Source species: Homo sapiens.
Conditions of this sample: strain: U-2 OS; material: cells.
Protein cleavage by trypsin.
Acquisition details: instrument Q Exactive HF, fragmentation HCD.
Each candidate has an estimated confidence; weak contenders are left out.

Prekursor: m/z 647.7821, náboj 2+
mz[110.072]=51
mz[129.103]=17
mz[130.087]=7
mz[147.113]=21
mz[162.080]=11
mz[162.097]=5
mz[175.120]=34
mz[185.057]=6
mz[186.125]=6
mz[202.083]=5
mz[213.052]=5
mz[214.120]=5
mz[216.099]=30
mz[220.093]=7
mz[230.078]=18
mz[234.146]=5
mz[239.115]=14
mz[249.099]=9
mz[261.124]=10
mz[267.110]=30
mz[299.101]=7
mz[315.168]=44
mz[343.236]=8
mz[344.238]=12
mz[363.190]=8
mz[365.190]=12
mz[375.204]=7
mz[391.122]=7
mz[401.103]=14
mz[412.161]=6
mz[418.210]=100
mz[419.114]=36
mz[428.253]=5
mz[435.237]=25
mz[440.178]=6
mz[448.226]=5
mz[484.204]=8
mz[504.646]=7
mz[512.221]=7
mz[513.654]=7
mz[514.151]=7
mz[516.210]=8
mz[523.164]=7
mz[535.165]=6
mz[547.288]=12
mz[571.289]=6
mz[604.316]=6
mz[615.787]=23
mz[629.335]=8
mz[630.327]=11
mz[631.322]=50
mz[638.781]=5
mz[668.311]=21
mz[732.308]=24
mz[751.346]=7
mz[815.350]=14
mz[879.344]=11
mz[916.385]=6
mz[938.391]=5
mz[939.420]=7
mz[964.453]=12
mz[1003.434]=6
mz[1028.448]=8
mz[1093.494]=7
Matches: {"HEYFM[Oxidation]HATDK": "probable"}
PTMs: oxidation on M5; Calculated mass: 1293.5448 Da; Mass error: +3.7 ppm; Intensity explained: 25%; Taxon: Homo sapiens; Observed mass: 1293.550 Da
Matched peaks: [(147.113, "y1"), (363.190, "y3"), (571.289, "y5"), (1028.448, "y8"), (267.110, "b2"), (129.103, "y1-H2O"), (130.087, "y1-NH3"), (964.453, "y8-CH4SO"), (1093.494, "y9-CH4SO"), (249.099, "b2-H2O"), (412.161, "b3-H2O"), (239.115, "a2"), (615.787, "p-CH4SO++"), (638.781, "p-H2O++"), (110.072, "imm. H")]